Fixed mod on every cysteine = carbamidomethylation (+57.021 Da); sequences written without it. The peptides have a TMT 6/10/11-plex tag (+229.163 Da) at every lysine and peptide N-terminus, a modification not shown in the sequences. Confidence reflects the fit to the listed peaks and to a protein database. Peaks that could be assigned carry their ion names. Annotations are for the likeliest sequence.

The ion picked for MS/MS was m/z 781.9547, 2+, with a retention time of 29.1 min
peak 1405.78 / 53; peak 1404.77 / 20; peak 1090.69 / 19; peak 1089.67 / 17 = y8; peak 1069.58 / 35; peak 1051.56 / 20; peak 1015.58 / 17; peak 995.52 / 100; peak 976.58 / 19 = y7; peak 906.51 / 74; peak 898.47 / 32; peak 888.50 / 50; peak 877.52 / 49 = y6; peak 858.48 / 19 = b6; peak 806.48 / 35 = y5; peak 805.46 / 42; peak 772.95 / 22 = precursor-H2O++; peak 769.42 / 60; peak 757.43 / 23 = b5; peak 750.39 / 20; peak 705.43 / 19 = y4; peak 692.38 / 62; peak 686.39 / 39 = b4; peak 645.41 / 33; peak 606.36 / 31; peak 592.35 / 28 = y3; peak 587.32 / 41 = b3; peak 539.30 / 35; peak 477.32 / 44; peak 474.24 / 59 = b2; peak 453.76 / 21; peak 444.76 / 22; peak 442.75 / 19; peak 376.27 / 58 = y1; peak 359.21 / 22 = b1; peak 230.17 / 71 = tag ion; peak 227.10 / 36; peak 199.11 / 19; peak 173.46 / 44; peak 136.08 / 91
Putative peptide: EDLVATLSEK, 99%
Molecular formula: C63[13C]8H121N13[15N]2O23
Precursor mass error: -1.3 ppm
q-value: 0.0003
Neutral mass: 1561.895 Da
Stretches of unproven order: S8-E9

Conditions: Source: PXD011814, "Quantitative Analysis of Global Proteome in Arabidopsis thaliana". Sample from Arabidopsis thaliana. Digestion enzyme: trypsin. Precursors were fragmented using HCD; instrument: Q Exactive.